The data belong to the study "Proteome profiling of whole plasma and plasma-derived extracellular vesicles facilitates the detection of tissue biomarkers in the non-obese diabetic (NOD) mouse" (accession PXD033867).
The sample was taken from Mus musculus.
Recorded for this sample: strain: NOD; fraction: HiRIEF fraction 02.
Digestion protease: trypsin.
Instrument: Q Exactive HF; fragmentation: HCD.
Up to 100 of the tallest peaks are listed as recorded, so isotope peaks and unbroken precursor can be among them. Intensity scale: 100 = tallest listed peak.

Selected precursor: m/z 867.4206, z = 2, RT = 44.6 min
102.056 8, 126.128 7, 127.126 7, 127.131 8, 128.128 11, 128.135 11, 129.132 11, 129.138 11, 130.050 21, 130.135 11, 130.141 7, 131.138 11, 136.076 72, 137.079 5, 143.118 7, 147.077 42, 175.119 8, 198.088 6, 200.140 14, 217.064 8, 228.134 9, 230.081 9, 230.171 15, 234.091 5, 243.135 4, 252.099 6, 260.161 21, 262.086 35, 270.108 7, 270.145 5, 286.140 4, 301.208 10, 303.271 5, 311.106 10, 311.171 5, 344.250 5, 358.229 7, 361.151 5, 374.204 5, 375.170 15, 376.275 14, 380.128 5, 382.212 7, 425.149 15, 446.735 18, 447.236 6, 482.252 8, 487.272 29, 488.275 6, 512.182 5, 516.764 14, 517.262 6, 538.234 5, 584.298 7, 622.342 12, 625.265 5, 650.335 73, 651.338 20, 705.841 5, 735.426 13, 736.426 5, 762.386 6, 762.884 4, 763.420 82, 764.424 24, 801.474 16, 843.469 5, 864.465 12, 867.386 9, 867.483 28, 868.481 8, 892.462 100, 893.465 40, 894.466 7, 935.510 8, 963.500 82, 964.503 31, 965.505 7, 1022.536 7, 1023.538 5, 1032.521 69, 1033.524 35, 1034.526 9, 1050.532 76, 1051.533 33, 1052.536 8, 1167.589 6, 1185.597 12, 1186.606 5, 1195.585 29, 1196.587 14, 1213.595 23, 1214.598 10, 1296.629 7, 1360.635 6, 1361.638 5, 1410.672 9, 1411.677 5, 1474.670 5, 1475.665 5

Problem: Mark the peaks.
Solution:
m/z 102.06: imm(E)
m/z 126.13: reporter
m/z 127.13: reporter
m/z 127.13: reporter
m/z 128.13: reporter
m/z 128.14: reporter
m/z 129.13: reporter
m/z 129.14: reporter
m/z 130.14: reporter
m/z 130.14: reporter
m/z 131.14: reporter
m/z 136.08: imm(Y)
m/z 137.08: imm(Y) 13C
m/z 147.08: y1
m/z 200.14: int(NL-CO)
m/z 228.13: int(NL)
m/z 230.17: intact tag
m/z 234.09: int(M(ox)N-CO)
m/z 243.14: y2-NH3
m/z 260.16: y2
m/z 262.09: int(M(ox)N)
m/z 301.21: b1
m/z 311.11: int(YM(ox))
m/z 358.23: b2
m/z 374.20: y3
m/z 375.17: int(M(ox)NL)
m/z 425.15: int(YM(ox)N)
m/z 487.27: b3
m/z 488.28: b3 13C
m/z 512.18: int(SYM(ox)N)
m/z 538.23: int(YM(ox)NL)
m/z 622.34: a4
m/z 650.34: b4
m/z 651.34: b4 13C
m/z 735.43: a5
m/z 736.43: a5 13C
m/z 763.42: b5
m/z 764.42: b5 13C
m/z 864.47: a6
m/z 892.46: b6
m/z 893.47: b6 13C
m/z 894.47: b6 13C2
m/z 935.51: a7
m/z 963.50: b7
m/z 964.50: b7 13C
m/z 965.51: b7 13C2
m/z 1022.54: a8
m/z 1023.54: a8 13C
m/z 1032.52: b8-H2O
m/z 1033.52: b8-H2O 13C
m/z 1034.53: b8-H2O 13C2
m/z 1050.53: b8
m/z 1051.53: b8 13C
m/z 1052.54: b8 13C2
m/z 1185.60: a9
m/z 1186.61: a9 13C
m/z 1195.59: b9-H2O
m/z 1196.59: b9-H2O 13C
m/z 1213.60: b9
m/z 1214.60: b9 13C
m/z 1296.63: b10-CH4SO
m/z 1360.64: b10
m/z 1361.64: b10 13C
m/z 1410.67: b11-CH4SO
m/z 1411.68: b11-CH4SO 13C
m/z 1474.67: b11
m/z 1475.67: b11 13C

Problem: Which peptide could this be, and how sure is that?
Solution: (tmt)-AGEYIEASYM(ox)NLQ - 99%

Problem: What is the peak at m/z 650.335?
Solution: The peak at m/z 650.335 is assigned to b4, which represents the first 4 residues (AGEY), charge 1+.